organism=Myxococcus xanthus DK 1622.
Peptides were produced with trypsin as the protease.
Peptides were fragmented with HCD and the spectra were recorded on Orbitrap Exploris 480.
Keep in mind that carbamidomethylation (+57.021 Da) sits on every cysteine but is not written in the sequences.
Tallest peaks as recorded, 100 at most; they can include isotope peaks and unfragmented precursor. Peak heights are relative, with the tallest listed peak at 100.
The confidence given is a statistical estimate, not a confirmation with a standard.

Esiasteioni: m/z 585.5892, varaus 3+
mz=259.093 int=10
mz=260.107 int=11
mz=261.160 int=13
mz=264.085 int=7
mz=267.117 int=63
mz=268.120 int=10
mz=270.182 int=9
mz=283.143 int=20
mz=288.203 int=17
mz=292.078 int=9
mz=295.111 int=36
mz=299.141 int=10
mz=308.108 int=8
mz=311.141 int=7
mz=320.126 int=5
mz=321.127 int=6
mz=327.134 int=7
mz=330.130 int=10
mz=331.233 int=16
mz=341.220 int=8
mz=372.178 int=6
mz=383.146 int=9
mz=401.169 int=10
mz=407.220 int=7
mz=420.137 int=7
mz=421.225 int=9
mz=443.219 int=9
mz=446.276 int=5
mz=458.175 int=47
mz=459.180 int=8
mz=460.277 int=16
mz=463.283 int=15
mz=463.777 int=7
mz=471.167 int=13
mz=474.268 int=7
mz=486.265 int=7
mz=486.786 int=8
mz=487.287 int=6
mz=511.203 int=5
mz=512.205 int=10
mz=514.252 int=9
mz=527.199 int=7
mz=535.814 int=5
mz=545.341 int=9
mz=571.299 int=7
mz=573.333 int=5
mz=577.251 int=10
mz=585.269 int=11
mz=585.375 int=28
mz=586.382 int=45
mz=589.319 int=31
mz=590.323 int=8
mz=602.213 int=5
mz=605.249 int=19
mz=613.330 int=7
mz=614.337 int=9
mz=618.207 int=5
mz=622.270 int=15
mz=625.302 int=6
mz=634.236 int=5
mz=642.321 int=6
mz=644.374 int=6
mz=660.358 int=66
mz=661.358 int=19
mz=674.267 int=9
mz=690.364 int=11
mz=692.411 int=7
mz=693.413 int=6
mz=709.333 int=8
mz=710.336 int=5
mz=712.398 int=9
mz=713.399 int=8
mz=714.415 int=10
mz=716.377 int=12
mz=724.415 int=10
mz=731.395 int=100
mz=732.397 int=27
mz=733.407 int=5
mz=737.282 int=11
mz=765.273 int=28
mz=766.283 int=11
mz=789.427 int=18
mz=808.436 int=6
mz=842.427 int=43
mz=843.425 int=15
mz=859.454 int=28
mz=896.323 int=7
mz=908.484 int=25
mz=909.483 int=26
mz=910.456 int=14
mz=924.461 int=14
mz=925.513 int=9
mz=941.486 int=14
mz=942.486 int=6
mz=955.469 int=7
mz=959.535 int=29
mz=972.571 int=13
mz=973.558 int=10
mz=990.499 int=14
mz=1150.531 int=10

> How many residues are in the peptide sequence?
Residue count: 14.

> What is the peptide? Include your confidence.
MYYFCMQAAEELAK
Estimated confidence: 0.99
Not ruled out: none found

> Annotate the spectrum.
m/z 731.395: y7
m/z 660.358: y6
m/z 267.117: a2
m/z 458.175: b3
m/z 842.427: y8-NH3
m/z 295.111: b2
m/z 589.319: y5
m/z 859.454: y8
m/z 765.273: b5
m/z 732.397: y7 M+1
m/z 283.143: int(YF-CO)
m/z 661.358: y6 M+1
m/z 605.249: b4
m/z 460.277: y4
m/z 331.233: y3
m/z 843.425: y8-NH3 M+1
m/z 990.499: y9
m/z 471.167: int(YFC)
m/z 737.282: a5
m/z 260.107: int(MQ)
m/z 766.283: b5 M+1
m/z 299.141: int(YY-CO)
m/z 577.251: a4
m/z 401.169: int(AAEE)
m/z 259.093: int(EE)
m/z 1150.531: y10
m/z 268.120: a2 M+1
m/z 330.130: int(AEE)
m/z 421.225: y8-H2O^2+
m/z 292.078: int(CM)
m/z 308.108: int(FC)
m/z 590.323: y5 M+1
m/z 459.180: b3 M+1
m/z 896.323: b6
m/z 420.137: int(CMQ)
m/z 311.141: int(YF)
m/z 264.085: int(CM-CO)
m/z 327.134: int(YY)
m/z 372.178: int(EEL)
m/z 602.213: int(YFCM)
m/z 634.236: int(YYFC)

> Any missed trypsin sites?
Count: 0.

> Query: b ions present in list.
b2, b3, b4, b5 and b6.